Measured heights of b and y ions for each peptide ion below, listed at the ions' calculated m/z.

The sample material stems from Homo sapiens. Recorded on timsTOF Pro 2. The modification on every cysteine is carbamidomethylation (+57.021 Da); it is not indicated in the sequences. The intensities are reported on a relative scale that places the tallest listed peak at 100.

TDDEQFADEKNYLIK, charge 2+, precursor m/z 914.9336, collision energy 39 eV
332.109 100 b3
589.210 61 b5
650.387 83 y5
922.342 62 b8
1022.552 60 y8
1051.385 41 b9
1093.589 65 y9
1240.657 50 y10

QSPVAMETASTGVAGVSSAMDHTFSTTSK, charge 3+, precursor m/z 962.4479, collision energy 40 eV
335.193 60 y3
412.219 66 b4
483.256 25 b5
523.272 24 y5
614.297 76 b6
700.312 55 y13++
743.339 58 b7
771.388 37 y7
813.875 59 y16++
844.387 58 b8
891.920 100 y18++
915.424 40 b9
942.444 72 y19++
985.960 49 y20++
1021.478 100 y21++
1072.002 14 y22++
1136.524 57 y23++
1154.515 12 y10
1202.044 58 y24++
1225.552 83 y11
1237.562 35 y25++
1276.076 55 b26++
1287.097 43 y26++
1335.623 14 y27++
1399.616 66 y13

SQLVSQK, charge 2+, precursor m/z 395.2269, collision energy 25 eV
216.098 24 b2
275.171 18 y2
329.182 16 b3
362.203 49 y3
428.250 6 b4
461.272 68 y4
515.282 13 b5
574.356 100 y5
702.414 8 y6

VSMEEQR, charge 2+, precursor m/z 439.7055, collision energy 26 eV
303.178 11 y2
318.148 11 b3
432.220 28 y3
447.191 12 b4
561.263 44 y4
692.303 100 y5
704.292 7 b6
779.335 93 y6

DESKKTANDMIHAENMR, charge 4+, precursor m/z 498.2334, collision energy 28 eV
306.159 29 y2
379.174 46 y6++
380.695 49 b7++
420.202 22 y3
435.716 15 y7++
495.230 33 b9++
501.236 26 y8++
549.245 56 y4
558.750 59 y9++
560.751 36 b10++
588.299 28 b5
615.771 21 y10++
617.293 25 b11++
620.282 72 y5
651.290 32 y11++
701.814 28 y12++
757.341 100 y6
760.384 17 b7
765.861 43 y13++
870.425 44 y7
873.425 23 y15++
874.427 31 b8
908.404 29 b16++
989.453 22 b9
1116.492 16 y9
1120.494 21 b10
1230.535 5 y10

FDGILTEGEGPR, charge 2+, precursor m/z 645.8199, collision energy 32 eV
263.103 13 b2
320.124 64 b3
329.193 8 y3
433.208 14 b4
458.236 18 y4
515.257 26 y5
546.292 21 b5
644.300 24 y6
647.340 19 b6
745.348 75 y7
776.383 15 b7
858.432 100 y8
962.447 7 b9
971.516 12 y9
1028.537 8 y10
1143.564 8 y11

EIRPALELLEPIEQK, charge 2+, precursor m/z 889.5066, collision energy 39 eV
275.171 94 y2
399.235 65 b3
404.214 83 y3
567.325 30 b5
614.351 86 y5
680.409 100 b6
743.393 62 y6
809.452 25 b7
922.536 43 b8
969.562 60 y8
1035.620 45 b9
1164.662 46 b10
1261.715 15 b11
1374.799 51 b12

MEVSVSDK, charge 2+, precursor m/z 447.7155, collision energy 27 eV
261.090 35 b2
262.140 14 y2
349.172 26 y3
360.159 9 b3
447.191 14 b4
448.240 29 y4
535.272 72 y5
633.291 9 b6
634.341 100 y6
748.318 14 b7
763.383 90 y7

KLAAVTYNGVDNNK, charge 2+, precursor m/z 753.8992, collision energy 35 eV
242.186 100 b2
261.156 55 y2
375.199 35 y3
384.261 69 b4
483.329 89 b5
490.226 65 y4
584.377 96 b6
589.294 31 y5
646.315 84 y6
747.440 63 b7
760.358 83 y7
861.483 75 b8
918.504 52 b9
923.422 56 y8
1017.573 32 b10
1024.469 37 y9
1123.538 59 y10
1194.575 13 y11
1265.612 39 y12
1360.686 29 b13
1378.696 71 y13

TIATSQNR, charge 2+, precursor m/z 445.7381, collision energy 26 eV
286.176 3 b3
289.162 4 y2
417.220 5 y3
504.252 4 y4
602.314 3 b6
605.300 18 y5
676.337 100 y6
789.421 5 y7

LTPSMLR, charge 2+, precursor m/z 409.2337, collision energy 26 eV
288.203 39 y2
419.243 45 y3
506.276 81 y4
603.328 100 y5
704.376 54 y6

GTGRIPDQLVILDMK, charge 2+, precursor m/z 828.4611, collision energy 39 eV
278.153 57 y2
393.180 78 y3
485.283 58 b5
506.264 50 y4
619.348 100 y5
697.363 27 b7
718.417 29 y6
825.421 58 b8
938.505 55 b9
959.559 47 y8
1037.574 53 b10
1150.658 66 b11
1263.742 50 b12
1378.769 78 b13

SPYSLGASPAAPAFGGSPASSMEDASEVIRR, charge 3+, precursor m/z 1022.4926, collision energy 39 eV
348.155 87 b3
435.187 12 b4
548.271 34 b5
676.330 93 b7
763.362 100 b8
830.484 51 y7
874.915 66 y17++
1032.494 84 y20++
1068.013 28 y21++
1152.058 62 y23++
1195.574 55 y24++
1231.092 32 y25++
1259.603 50 y26++
1316.145 27 y27++
1317.647 49 b14

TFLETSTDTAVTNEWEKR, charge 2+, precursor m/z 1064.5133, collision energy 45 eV
362.207 58 b3
491.250 100 b4
618.336 46 y4
679.330 36 b6
895.404 10 b8
962.469 42 y7
1061.537 43 y8
1067.489 9 b10
1132.575 36 y9
1166.558 54 b11
1233.622 39 y10
1536.729 23 y13